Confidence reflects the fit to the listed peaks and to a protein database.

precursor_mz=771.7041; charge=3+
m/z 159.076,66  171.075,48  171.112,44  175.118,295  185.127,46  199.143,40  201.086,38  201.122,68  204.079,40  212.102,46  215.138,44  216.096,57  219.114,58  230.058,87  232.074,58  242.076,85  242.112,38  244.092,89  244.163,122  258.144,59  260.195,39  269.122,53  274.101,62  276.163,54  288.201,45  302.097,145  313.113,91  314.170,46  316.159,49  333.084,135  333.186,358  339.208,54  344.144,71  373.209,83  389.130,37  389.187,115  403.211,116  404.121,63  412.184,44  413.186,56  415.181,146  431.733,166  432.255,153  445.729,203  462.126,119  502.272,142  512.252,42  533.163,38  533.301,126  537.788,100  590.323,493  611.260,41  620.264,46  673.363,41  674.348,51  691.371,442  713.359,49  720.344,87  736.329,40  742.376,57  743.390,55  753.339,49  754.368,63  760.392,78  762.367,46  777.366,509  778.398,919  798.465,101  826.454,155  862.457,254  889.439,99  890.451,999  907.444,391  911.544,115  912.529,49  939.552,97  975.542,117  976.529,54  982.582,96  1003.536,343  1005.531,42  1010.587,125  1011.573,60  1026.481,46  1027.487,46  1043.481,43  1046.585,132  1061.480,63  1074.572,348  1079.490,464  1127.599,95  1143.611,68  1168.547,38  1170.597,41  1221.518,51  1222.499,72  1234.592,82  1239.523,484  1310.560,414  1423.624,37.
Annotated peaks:
175.118,y1 +R
276.163,y2 +T
333.186,y3 +G
432.255,y4 +V
533.301,y5 +T
590.323,y6 +G
691.371,y7 +T
778.398,y8 +S
907.444,y9 +E
1079.490,y10 +D[Carbamidomethyl]
1239.523,y11 +C[Carbamidomethyl]
620.264,y11(2+)
1310.560,y12 +A
1423.624,y13 +L
403.211,b3 +M[Oxidation]VR
720.344,b6 +PGY
777.366,b7 +G
389.187,b7(2+)
890.451,b8 +L
445.729,b8(2+)
1003.536,b9 +L
502.272,b9(2+)
1074.572,b10 +A
537.788,b10(2+)
1234.592,b11 +C[Carbamidomethyl]
316.159,y3-NH3
673.363,y7-H2O
674.348,y7-NH3
760.392,y8-H2O
889.439,y9-H2O
1061.480,y10-H2O
1221.518,y11-H2O
1222.499,y11-NH3
611.260,y11-H2O(2+)
826.454,b8-CH4SO
1170.597,b11-CH4SO
219.114,a2
862.457,a8
975.542,a9
159.076,int TG
171.112,int GL
185.127,int LA
201.122,int TV
204.079,int AC[Carbamidomethyl]-CO
232.074,int AC[Carbamidomethyl]
258.144,int GTV
274.101,int D[Carbamidomethyl]E-CO
302.097,int D[Carbamidomethyl]E
333.084,int C[Carbamidomethyl]D[Carbamidomethyl]
389.130,int D[Carbamidomethyl]ES
404.121,int AC[Carbamidomethyl]D[Carbamidomethyl]
462.126,int C[Carbamidomethyl]D[Carbamidomethyl]E
533.163,int AC[Carbamidomethyl]D[Carbamidomethyl]E
Sequence: M[Oxidation]VRPGYGLLAC[Carbamidomethyl]D[Carbamidomethyl]ESTGTVGTR
ID confidence: likely
Other contenders: MVRP[Oxidation]GYGLLAC[Carbamidomethyl]D[Carbamidomethyl]ESTGTVGTR (unlikely)
Localization is not certain.
Protein match: fructose-bisphosphate aldolase (PTTT1_LOCUS32960, A0A8J9X6Q1); Position in protein: 60-80; Taxon: Phaeodactylum tricornutum

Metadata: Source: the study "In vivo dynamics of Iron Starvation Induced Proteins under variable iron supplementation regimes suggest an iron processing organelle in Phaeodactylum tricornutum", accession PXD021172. Sample from Phaeodactylum tricornutum. Protease used: trypsin. Data acquired on Q Exactive Plus.